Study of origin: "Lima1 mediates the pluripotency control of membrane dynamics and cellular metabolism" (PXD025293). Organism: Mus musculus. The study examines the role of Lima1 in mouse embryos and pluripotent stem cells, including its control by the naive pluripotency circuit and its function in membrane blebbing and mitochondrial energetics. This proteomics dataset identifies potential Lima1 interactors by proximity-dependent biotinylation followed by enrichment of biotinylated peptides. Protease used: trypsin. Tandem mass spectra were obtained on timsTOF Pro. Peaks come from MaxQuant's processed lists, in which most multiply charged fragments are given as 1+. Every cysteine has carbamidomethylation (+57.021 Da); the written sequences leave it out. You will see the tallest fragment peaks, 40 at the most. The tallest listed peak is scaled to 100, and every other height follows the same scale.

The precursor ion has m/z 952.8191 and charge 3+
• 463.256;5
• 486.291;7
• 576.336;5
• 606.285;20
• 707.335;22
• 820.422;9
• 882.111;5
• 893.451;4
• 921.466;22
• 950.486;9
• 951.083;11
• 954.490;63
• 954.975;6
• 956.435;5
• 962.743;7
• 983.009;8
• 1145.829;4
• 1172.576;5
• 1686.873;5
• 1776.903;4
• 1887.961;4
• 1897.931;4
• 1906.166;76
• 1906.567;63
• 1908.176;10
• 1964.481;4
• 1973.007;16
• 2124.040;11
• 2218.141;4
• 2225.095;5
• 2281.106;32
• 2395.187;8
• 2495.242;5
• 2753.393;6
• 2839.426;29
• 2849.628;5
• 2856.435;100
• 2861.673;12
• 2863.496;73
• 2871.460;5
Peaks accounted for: y14 (1686.87); y20 (2281.11); y22 (2495.24); b4 (463.26); b5 (576.34); b18 2+ (954.49); precursor (2856.44)
Candidates, best first:
* LTFTIGTSM[Oxidation]TTGRPNVITWNDIHHK - about even